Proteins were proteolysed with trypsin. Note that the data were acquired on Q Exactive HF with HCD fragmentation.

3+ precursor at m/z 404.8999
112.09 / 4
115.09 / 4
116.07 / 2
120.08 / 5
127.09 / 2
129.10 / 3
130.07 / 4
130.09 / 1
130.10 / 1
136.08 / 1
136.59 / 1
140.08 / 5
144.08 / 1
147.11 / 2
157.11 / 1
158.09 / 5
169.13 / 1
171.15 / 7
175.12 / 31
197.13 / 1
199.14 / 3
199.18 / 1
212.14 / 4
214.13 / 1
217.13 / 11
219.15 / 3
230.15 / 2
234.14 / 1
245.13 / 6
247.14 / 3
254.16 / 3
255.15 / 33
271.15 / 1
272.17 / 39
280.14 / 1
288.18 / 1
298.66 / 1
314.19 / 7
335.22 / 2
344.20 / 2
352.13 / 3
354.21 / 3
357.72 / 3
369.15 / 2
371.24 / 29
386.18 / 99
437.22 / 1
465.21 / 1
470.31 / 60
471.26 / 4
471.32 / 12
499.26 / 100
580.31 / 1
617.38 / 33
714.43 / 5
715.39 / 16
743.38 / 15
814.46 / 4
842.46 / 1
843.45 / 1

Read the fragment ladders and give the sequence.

The precursor, m/z 404.8999 with charge state 3+, has neutral mass 1211.678 Da.

Start at 19.018 (water plus a proton) and follow the y series from the C-terminus:
y1 175.12: +156.10 = R
y2 272.17: +97.05 = P
y3 371.24: +99.07 = V
y4 470.31: +99.07 = V
y5 617.38: +147.07 = F
y6 714.43: +97.05 = P
MH+ - last y ion: 498.26 = a stretch of undetermined residues

For the b series, read from the N-terminus and start from a proton (1.007):
b1 214.13: +213.12 = R with the terminal +57.02
b2 271.15: +57.02 = G
b3 386.18: +115.03 = D
b4 499.26: +113.08 = L/I
b6 743.38: +244.12 = a mass that would fit F + P, or L/I + M
b7 842.46: +99.08 = V
Final b -> MH+ less water: 352.21 = a stretch of undetermined residues

The sequence assigned to this spectrum is [Carbamidomethyl]-RGDLPFVVPR, and its computed mass is 1211.677 Da. These steps cannot tell L from I.

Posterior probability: 85%
Annotation: 112.09 (imm(R-NH3)), 120.08 (imm(F)), 136.59 (y2²⁺), 157.11 (y1-H2O), 158.09 (y1-NH3), 169.13 (int VP-CO), 171.15 (int VV-CO), 175.12 (y1), 197.13 (int VP), 199.14 (int VV), 214.13 (b1), 217.13 (int PF-CO), 219.15 (int FV-CO), 245.13 (int PF), 247.14 (int FV), 254.16 (y2-H2O), 255.15 (y2-NH3), 271.15 (b2), 272.17 (y2), 298.66 (b5²⁺), 344.20 (int PFV), 354.21 (y3-NH3), 357.72 (y6²⁺), 369.15 (b3-NH3), 371.24 (y3), 386.18 (b3), 470.31 (y4), 471.26 (b8²⁺), 499.26 (b4), 617.38 (y5), 714.43 (y6), 715.39 (a6), 743.38 (b6), 814.46 (a7), 842.46 (b7)